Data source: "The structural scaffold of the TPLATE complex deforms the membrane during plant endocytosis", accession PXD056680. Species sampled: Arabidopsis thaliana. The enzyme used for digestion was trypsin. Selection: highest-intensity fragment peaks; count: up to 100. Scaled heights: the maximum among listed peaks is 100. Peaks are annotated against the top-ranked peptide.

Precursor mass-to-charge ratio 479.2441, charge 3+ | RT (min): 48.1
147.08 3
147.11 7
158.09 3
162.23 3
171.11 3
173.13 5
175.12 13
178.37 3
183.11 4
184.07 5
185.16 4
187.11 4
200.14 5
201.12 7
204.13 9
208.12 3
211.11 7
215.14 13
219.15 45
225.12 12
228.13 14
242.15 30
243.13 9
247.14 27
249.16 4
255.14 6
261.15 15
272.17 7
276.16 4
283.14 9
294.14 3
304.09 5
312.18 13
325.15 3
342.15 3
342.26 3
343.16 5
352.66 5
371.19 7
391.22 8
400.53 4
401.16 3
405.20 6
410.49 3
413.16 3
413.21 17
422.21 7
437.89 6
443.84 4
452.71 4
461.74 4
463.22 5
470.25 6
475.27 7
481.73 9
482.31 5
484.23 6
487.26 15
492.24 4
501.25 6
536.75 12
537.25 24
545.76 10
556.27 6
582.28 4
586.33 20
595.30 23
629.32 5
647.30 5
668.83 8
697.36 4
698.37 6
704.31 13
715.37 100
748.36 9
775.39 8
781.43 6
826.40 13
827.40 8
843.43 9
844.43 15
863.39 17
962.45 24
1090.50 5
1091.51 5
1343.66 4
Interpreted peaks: 147.11 -> y1 +K; 204.13 -> y2 +G; 475.27 -> y4 +RD; 647.30 -> y5 +D[Carbamidomethyl]; 748.36 -> y6 +T; 863.39 -> y7 +D; 962.45 -> y8 +V; 481.73 -> y8++; 1090.50 -> y9 +Q; 545.76 -> y9++; 595.30 -> y10++ +V; 668.83 -> y11++ +F; 247.14 -> b2 +VF; 187.11 -> y2-NH3; 536.75 -> y9-H2O++; 537.25 -> y9-NH3++; 219.15 -> a2; 343.16 -> internal QVD; 1091.51 -> y9 M+1
Putative peptide: VFVQVDTD[Carbamidomethyl]RDGK (moderate, 80%); alternatively VFVQVDTDRD[Carbamidomethyl]GK (very low, 5%)
Positional isomers that this scan does not fully resolve.
Observed mass: 1434.710 Da